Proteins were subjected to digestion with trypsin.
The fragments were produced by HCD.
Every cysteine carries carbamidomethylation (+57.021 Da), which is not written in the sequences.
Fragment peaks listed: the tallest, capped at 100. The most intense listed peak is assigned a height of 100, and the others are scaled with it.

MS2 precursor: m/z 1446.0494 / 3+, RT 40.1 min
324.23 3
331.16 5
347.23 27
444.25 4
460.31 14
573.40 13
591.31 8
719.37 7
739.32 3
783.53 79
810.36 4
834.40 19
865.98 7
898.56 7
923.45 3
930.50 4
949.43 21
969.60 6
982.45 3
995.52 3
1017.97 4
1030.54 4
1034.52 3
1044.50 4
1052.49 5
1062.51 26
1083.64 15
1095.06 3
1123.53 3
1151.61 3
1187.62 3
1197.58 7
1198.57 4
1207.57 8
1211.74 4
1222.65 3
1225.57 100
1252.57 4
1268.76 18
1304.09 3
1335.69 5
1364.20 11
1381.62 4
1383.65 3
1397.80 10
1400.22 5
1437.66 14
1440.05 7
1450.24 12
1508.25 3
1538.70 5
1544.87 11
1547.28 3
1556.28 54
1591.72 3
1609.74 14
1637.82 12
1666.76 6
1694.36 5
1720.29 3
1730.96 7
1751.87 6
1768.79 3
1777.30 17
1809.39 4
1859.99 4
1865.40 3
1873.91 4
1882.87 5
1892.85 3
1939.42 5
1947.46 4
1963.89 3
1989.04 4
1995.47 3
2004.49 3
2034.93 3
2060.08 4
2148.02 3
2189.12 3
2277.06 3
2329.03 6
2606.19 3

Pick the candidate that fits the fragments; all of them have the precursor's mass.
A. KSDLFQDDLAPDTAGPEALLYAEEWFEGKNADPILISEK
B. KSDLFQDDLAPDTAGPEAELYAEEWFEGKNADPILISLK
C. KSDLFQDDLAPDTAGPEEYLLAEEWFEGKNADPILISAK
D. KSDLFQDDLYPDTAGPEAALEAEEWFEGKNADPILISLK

Option D: KSDLFQDDLYPDTAGPEAALEAEEWFEGKNADPILISLK.

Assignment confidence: 99%
Annotation:
| m/z | ion |
|---|---|
| 324.23 | internal-PIL |
| 331.16 | b3 |
| 347.23 | y3 |
| 444.25 | b4 |
| 460.31 | y4 |
| 573.40 | y5 |
| 591.31 | b5 |
| 719.37 | b6 |
| 783.53 | y7 |
| 834.40 | b7 |
| 865.98 | y15^2 |
| 898.56 | y8 |
| 930.50 | y16^2 |
| 949.43 | b8 |
| 969.60 | y9 |
| 982.45 | b18^2 |
| 1017.97 | b19^2 |
| 1030.54 | y18^2 |
| 1034.52 | a9 |
| 1044.50 | b9-H2O |
| 1062.51 | b9 |
| 1083.64 | y10 |
| 1095.06 | y19^2 |
| 1151.61 | y20^2 |
| 1197.58 | a10 |
| 1207.57 | b10-H2O |
| 1211.74 | y11 |
| 1222.65 | y22^2 |
| 1225.57 | b10 |
| 1268.76 | y12 |
| 1335.69 | y24^2 |
| 1364.20 | y25^2 |
| 1397.80 | y13 |
| 1437.66 | b12 |
| 1440.05 | parent-H2O^3 |
| 1450.24 | y27^2 |
| 1538.70 | b13 |
| 1544.87 | y14 |
| 1547.28 | y29-H2O^2 |
| 1556.28 | y29^2 |
| 1591.72 | b14-H2O |
| 1609.74 | b14 |
| 1637.82 | y30^2 |
| 1666.76 | b15 |
| 1694.36 | y31^2 |
| 1730.96 | y15 |
| 1751.87 | y32^2 |
| 1768.79 | b32-NH3^2 |
| 1777.30 | b32^2 |
| 1809.39 | y33^2 |
| 1859.99 | y16 |
| 1892.85 | b17 |
| 1963.89 | b18 |
| 1989.04 | y17 |
| 1995.47 | b36^2 |
| 2034.93 | b19 |
| 2060.08 | y18 |
| 2148.02 | b20 |
| 2189.12 | y19 |
| 2277.06 | b21 |
| 2606.19 | b24 |